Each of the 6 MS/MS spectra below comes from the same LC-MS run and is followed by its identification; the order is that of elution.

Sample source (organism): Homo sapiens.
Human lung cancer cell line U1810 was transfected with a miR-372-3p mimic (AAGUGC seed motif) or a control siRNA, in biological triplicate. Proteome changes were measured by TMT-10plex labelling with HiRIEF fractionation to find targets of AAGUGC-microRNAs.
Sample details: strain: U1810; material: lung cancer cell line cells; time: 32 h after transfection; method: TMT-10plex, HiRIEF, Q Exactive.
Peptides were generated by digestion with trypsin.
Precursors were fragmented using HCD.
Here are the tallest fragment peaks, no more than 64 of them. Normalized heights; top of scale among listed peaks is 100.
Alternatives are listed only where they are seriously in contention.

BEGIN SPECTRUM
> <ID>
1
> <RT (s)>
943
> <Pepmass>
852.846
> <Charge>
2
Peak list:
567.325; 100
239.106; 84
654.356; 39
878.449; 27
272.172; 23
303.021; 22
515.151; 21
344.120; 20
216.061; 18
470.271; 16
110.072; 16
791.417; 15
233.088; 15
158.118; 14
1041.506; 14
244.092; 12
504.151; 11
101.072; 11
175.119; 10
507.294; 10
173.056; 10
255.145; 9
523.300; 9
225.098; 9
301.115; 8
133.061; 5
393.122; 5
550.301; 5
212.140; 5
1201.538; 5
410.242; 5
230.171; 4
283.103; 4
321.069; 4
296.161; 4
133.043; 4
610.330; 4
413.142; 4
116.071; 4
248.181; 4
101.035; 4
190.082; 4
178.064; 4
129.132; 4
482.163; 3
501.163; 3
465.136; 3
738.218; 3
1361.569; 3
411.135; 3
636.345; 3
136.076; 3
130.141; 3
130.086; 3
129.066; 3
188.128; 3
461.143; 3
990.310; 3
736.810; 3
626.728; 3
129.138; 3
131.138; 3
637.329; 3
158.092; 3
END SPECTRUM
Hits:
  [+43.0058]-GDQC[+57.0215]C[+57.0215]YSHSPPTPR - 99%
Cleavages seen: 12 of 13 | Order not shown by the fragments: P11-T12
Marked peaks: 175.119 = y(1) | 272.172 = y(2) | 470.271 = y(4) | 567.325 = y(5) | 654.356 = y(6) | 791.417 = y(7) | 878.449 = y(8) | 1041.506 = y(9) | 1201.538 = y(10) | 1361.569 = y(11) | 101.035 = b(1) | 216.061 = b(2) | 344.120 = b(3) | 504.151 = b(4) | 158.092 = y(1)-17 | 255.145 = y(2)-17 | 550.301 = y(5)-17 | 636.345 = y(6)-18 | 637.329 = y(6)-17 | 736.810 = y(12)-17^2+ | 225.098 = int. SH | 244.092 = int. DQ | 296.161 = int. PPT | 321.069 = int. C[+57.0215]C[+57.0215] | 393.122 = int. C[+57.0215]YS-18 | 411.135 = int. C[+57.0215]YS | 101.072 = Q immonium | 110.072 = H immonium | 133.043 = C(cam) immonium | 136.076 = Y immonium

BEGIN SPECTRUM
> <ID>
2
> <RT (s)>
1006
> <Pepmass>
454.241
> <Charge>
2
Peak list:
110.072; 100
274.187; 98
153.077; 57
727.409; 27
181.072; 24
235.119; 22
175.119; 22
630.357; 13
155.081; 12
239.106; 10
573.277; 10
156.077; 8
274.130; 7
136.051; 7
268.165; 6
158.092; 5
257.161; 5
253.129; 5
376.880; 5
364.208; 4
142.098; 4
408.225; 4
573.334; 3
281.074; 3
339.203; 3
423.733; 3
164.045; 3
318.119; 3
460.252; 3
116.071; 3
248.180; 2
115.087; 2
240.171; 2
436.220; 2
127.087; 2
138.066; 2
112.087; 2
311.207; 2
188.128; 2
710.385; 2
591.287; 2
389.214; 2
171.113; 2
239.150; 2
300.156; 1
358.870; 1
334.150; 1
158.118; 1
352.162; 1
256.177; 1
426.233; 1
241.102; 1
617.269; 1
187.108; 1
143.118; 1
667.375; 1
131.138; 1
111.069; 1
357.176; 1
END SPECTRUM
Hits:
  [+43.0058]-HPGLADVR - 99%
Cleavages seen: 7 of 7 | Order not shown by the fragments: none
Marked peaks: 175.119 = y(1) | 274.187 = y(2) | 389.214 = y(3) | 460.252 = y(4) | 573.334 = y(5) | 630.357 = y(6) | 727.409 = y(7) | 364.208 = y(7)^2+ | 181.072 = b(1) | 158.092 = y(1)-17 | 256.177 = y(2)-18 | 257.161 = y(2)-17 | 710.385 = y(7)-17 | 153.077 = a(1) | 127.087 = int. PG-28 | 143.118 = int. GL-28 | 155.081 = int. PG | 171.113 = int. GL | 268.165 = int. PGL | 300.156 = int. LAD | 339.203 = int. PGLA | 357.176 = int. GLAD | 110.072 = H immonium | 112.087 = R-17 immonium

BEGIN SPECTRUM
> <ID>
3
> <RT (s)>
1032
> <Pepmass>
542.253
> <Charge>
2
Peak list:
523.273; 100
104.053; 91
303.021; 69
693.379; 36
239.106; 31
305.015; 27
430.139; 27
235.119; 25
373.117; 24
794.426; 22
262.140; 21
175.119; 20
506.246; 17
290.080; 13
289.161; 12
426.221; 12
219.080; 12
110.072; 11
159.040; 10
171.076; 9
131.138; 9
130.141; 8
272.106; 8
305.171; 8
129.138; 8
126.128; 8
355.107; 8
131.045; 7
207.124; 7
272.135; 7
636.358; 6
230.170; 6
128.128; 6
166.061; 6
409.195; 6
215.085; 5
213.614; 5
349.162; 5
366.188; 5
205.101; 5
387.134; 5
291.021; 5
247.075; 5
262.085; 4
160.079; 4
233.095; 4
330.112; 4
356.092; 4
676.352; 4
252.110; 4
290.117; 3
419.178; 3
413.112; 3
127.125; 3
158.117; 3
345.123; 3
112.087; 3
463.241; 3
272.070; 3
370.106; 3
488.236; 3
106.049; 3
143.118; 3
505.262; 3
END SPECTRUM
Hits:
  [+43.0058]-DMTGLPHNR - 99%
Cleavages seen: 8 of 8 | Order not shown by the fragments: none
Marked peaks: 175.119 = y(1) | 289.161 = y(2) | 426.221 = y(3) | 523.273 = y(4) | 262.140 = y(4)^2+ | 636.358 = y(5) | 693.379 = y(6) | 794.426 = y(7) | 463.241 = y(8)^2+ | 159.040 = b(1) | 290.080 = b(2) | 272.135 = y(2)-17 | 409.195 = y(3)-17 | 505.262 = y(4)-18 | 506.246 = y(4)-17 | 676.352 = y(6)-17 | 272.070 = b(2)-18 | 373.117 = b(3)-18 | 430.139 = b(4)-18 | 131.045 = a(1) | 262.085 = a(2) | 205.101 = int. MT-28 | 207.124 = int. PH-28 | 215.085 = int. MT-18 | 233.095 = int. MT | 235.119 = int. PH | 252.110 = int. HN | 272.106 = int. MTG-18 | 290.117 = int. MTG | 349.162 = int. PHN | 104.053 = M immonium | 110.072 = H immonium | 112.087 = R-17 immonium

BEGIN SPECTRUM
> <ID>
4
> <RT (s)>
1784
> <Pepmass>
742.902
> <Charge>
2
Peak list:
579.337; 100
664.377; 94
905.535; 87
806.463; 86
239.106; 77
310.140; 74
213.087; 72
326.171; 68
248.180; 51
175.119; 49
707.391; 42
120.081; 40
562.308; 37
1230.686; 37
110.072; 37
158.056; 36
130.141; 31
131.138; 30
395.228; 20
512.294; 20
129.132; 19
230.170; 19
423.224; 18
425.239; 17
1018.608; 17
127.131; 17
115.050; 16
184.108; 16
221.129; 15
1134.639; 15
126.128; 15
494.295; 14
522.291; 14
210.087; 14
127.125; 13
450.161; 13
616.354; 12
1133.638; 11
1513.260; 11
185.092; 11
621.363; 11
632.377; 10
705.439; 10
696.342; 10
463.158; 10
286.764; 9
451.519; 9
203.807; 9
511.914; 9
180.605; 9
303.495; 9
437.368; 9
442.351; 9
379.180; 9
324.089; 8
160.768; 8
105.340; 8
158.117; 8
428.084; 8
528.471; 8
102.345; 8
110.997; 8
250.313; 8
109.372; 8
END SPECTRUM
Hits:
  [+43.0058]-NPPDIVVQPGHIR - 99%
Cleavages seen: 9 of 12 | Order not shown by the fragments: P9-I12
Marked peaks: 175.119 = y(1) | 579.337 = y(5) | 707.391 = y(6) | 806.463 = y(7) | 905.535 = y(8) | 1018.608 = y(9) | 1133.638 = y(10) | 1230.686 = y(11) | 664.377 = y(12)^2+ | 158.056 = b(1) | 562.308 = y(5)-17 | 395.228 = y(7)-17^2+ | 450.161 = b(4)-17 | 185.092 = int. PD-28 | 213.087 = int. PD | 310.140 = int. PPD | 326.171 = int. PDI | 423.224 = int. PPDI | 425.239 = int. PDIV | 522.291 = int. PPDIV | 621.363 = int. PPDIVV | 110.072 = H immonium | 1134.639 = y(10) M+1

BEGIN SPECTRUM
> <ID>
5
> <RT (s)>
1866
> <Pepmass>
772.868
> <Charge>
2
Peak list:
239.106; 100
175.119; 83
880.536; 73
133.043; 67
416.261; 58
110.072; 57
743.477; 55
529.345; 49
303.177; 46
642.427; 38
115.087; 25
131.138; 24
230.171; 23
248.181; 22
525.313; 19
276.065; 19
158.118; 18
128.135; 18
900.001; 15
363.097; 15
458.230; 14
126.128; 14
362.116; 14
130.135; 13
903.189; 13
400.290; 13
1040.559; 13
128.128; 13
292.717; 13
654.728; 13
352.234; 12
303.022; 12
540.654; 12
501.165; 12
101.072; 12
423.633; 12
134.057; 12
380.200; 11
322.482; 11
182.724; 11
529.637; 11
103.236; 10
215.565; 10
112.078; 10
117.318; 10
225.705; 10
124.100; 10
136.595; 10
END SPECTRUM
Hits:
  [+43.0058]-VC[+57.0215]DSC[+57.0215]HTLLLQR - 99%
Cleavages seen: 8 of 11 | Order not shown by the fragments: V1-S4
Marked peaks: 175.119 = y(1) | 303.177 = y(2) | 416.261 = y(3) | 529.345 = y(4) | 642.427 = y(5) | 743.477 = y(6) | 880.536 = y(7) | 1040.559 = y(8) | 115.087 = a(1) | 276.065 = int. C[+57.0215]D | 363.097 = int. C[+57.0215]DS | 101.072 = Q immonium | 110.072 = H immonium | 133.043 = C(cam) immonium

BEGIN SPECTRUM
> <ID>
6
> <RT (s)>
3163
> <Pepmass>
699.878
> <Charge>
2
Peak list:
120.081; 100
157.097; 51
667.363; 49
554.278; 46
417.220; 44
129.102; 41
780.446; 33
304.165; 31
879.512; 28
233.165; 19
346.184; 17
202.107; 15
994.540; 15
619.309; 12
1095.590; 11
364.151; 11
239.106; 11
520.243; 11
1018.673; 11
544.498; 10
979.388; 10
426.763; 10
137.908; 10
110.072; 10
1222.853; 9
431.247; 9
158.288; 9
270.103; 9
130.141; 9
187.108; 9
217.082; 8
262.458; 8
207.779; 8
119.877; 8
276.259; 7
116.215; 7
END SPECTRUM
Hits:
  [+43.0058]-LFTDVLLHAGNR - 99%
Cleavages seen: 9 of 11 | Order not shown by the fragments: G10-R12
Marked peaks: 346.184 = y(3) | 417.220 = y(4) | 554.278 = y(5) | 667.363 = y(6) | 780.446 = y(7) | 879.512 = y(8) | 994.540 = y(9) | 1095.590 = y(10) | 157.097 = b(1) | 304.165 = b(2) | 520.243 = b(4) | 619.309 = b(5) | 129.102 = a(1) | 217.082 = int. TD | 364.151 = int. FTD | 110.072 = H immonium | 120.081 = F immonium